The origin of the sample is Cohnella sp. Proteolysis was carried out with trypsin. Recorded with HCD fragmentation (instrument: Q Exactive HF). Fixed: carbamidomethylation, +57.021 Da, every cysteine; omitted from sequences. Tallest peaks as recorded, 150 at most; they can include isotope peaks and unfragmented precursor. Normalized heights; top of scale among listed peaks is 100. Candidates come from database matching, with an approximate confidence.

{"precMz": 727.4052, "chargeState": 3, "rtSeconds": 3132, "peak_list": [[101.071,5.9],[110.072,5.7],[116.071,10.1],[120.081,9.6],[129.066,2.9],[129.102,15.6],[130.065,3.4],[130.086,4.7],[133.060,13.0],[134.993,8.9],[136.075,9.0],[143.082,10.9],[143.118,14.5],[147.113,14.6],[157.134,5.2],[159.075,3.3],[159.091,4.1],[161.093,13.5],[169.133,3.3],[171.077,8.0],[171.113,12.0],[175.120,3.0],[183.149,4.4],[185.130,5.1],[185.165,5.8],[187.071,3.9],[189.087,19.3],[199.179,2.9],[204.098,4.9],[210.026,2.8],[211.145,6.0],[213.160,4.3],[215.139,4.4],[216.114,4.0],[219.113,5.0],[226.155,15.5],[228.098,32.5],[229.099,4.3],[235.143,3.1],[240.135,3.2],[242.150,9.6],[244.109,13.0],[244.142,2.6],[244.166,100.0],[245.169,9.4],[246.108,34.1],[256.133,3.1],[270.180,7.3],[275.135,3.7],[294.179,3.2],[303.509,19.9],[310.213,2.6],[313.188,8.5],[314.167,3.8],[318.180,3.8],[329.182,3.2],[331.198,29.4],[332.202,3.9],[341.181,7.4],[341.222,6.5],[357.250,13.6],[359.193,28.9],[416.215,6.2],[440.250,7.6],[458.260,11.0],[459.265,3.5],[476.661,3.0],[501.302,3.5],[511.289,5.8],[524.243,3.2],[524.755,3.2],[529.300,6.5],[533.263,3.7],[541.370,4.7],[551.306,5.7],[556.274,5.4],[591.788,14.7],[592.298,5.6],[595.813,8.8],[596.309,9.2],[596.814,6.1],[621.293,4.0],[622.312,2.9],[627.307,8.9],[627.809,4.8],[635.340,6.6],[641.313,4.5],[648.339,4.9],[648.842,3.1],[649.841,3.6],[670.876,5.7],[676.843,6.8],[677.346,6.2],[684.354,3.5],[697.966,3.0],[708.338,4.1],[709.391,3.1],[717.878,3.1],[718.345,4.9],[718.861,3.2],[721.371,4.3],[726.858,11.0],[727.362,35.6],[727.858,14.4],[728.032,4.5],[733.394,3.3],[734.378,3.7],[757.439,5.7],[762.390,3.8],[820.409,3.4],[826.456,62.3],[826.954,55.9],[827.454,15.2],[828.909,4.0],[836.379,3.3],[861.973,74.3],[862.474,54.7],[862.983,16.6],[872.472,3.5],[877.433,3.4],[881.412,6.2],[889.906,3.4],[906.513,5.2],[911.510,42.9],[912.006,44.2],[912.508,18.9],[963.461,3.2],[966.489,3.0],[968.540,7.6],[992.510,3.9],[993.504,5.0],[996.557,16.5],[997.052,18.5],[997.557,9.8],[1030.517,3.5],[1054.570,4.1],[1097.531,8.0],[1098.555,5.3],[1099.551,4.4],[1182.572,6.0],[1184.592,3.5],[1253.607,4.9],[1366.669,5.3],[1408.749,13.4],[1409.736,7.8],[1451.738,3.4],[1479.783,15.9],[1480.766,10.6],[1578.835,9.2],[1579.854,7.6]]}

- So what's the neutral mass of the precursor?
  2179.194 Da = 3 × (m/z − 1.00728).

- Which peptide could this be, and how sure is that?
  STGLVAPVDRVNVDTDAIIPK
Reliability: 0.99

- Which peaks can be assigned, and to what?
  y1-H2O 129.102
y1-NH3 130.086
internal GL-CO 143.118
y1 147.113
internal AI-CO 157.134
internal TG 159.075
a2 161.093
b2-H2O 171.077
internal GL 171.113
internal IP-CO 183.149
internal AI 185.130
internal LV-CO 185.165
internal DA 187.071
b2 189.087
internal IP 211.145
internal LV 213.160
y2-H2O 226.155
b3-H2O 228.098
b3-H2O+i 229.099
y2 244.166
y2+i 245.169
b3 246.108
internal GLV 270.180
internal VNV 313.188
a4 331.198
a4+i 332.202
b4-H2O 341.181
y3 357.250
b4 359.193
b5-H2O 440.250
b5 458.260
b5+i 459.265
a6 501.302
b6-H2O 511.289
b6 529.300
y5 541.370
y12(2+) 670.876
y7 757.439
y15(2+) 826.456
y15(2+)+i 826.954
y15(2+)+2i 827.454
y16(2+) 861.973
y16(2+)+i 862.474
y16(2+)+2i 862.983
y8 872.472
y17(2+) 911.510
y17(2+)+i 912.006
y17(2+)+2i 912.508
b10 996.557
b10+i 997.557

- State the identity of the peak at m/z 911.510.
  The ion at m/z 911.510 is y17(2+), corresponding to the last 17 residues (VAPVDRVNVDTDAIIPK), charge 2+.

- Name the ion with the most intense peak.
  What appears at m/z 244.166 is y2, namely the last 2 residues (PK), charge 1+.